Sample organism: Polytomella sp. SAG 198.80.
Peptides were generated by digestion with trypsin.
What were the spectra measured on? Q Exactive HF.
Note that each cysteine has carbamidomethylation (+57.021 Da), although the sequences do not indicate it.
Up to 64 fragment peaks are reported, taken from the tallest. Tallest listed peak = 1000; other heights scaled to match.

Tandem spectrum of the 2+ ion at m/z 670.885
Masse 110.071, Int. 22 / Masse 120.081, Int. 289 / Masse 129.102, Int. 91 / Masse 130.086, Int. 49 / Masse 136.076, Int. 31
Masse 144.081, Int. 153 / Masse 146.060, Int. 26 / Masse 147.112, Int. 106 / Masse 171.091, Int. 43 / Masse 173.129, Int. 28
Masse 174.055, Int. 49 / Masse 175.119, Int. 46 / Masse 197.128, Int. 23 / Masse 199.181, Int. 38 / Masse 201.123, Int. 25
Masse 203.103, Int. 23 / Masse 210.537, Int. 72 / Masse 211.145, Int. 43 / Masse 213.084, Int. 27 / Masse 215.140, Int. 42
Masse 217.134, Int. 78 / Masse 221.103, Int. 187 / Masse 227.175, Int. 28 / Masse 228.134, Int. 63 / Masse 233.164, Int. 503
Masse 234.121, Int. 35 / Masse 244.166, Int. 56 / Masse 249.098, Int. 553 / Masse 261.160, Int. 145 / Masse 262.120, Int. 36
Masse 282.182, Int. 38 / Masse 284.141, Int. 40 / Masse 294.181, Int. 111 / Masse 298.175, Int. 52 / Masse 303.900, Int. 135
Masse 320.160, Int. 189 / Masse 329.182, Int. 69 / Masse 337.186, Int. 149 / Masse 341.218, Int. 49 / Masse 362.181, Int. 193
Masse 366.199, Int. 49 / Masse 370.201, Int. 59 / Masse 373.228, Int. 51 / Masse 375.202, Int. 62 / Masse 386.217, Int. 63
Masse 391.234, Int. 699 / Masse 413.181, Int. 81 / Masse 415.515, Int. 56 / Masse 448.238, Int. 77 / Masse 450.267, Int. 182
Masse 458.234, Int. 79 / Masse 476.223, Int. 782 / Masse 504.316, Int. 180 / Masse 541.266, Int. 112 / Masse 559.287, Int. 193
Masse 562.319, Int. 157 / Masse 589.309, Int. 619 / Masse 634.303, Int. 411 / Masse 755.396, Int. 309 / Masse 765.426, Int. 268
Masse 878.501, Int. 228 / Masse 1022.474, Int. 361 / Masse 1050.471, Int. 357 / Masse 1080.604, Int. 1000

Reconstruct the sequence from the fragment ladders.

The neutral mass is 1339.755 Da for the 2+ precursor at m/z 670.885.

Beginning at water plus a proton (19.018), read the y ions from the C-terminus:
y1 147.112: +128.094 = K
y2 294.181: +147.069 = F
y3 391.234: +97.053 = P
y4 504.316: +113.082 = L/I
y6 765.426: +261.110 = possibly F + N
y7 878.501: +113.075 = L/I
y9 1080.604: +202.103 = perhaps T + T
The gap from the last y ion to the whole peptide (MH+) is 260.16, which corresponds to possibly F + L/I

The steps fix [260.16][202.103]L[261.110]LPFK, where a mass stands for residues that they leave open. Each L may be isoleucine.

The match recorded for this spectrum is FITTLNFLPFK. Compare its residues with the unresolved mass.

FI accounts for the 260.16 gap (calc. 260.152).
TT accounts for the 202.103 gap (calc. 202.095).
NF accounts for the 261.110 gap (calc. 261.111).
Calculated mass 1339.754 Da; observed 1339.755 Da.

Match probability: 0.99
Assignments: 120.081 [imm(F)], 129.102 [y(1)-H2O], 130.086 [y(1)-NH3], 147.112 [y(1)], 233.164 [a(2)], 261.160 [b(2)], 294.181 [y(2)], 329.182 [int TLN], 375.202 [int LNF], 391.234 [y(3)], 504.316 [y(4)], 765.426 [y(6)], 878.501 [y(7)], 1080.604 [y(9)]